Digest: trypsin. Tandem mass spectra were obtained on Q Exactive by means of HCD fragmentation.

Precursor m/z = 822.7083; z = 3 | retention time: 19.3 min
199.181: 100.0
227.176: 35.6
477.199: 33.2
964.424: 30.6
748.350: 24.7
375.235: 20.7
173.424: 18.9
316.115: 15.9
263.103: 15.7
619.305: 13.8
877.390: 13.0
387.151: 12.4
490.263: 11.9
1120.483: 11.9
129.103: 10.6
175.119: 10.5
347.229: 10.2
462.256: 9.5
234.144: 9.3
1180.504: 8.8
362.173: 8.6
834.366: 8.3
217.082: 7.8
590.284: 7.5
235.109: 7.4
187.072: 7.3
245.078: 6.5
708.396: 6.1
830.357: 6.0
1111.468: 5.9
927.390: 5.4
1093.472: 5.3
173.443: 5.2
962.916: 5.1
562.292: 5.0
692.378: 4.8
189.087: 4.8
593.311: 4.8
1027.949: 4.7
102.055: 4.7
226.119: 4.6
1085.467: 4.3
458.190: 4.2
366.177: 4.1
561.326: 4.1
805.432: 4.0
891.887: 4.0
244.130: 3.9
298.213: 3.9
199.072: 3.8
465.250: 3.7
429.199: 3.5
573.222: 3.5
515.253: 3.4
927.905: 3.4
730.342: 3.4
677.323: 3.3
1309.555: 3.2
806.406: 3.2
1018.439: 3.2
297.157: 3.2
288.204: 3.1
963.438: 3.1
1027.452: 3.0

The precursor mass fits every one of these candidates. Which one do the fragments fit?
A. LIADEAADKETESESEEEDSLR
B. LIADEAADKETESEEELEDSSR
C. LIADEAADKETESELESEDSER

LIADEAADKETESESEEEDSLR, choice A. Ion matches (b and y): 19 for A, 13 for B and 13 for C.

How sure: 99%
Explained peaks: 175.119 y1, 288.204 y2, 375.235 y3, 490.263 y4, 619.305 y5, 748.350 y6, 877.390 y7, 964.424 y8, 1093.472 y9, 1180.504 y10, 1309.555 y11, 834.366 y14²⁺, 891.887 y15²⁺, 927.390 y16²⁺, 962.916 y17²⁺, 1027.452 y18²⁺, 1120.483 y20²⁺, 227.176 b2, 298.213 b3, 730.342 y6-H2O, 1018.439 y18-H2O²⁺, 1111.468 y20-H2O²⁺, 199.181 a2, 187.072 int(AD), 189.087 int(ES-CO), 199.072 int(ES-H2O), 217.082 int(ES), 244.130 int(DK), 245.078 int(DE), 316.115 int(ADE), 387.151 int(ADEA), 429.199 int(IADE), 102.055 immonium E, 1027.949 y18²⁺ M+1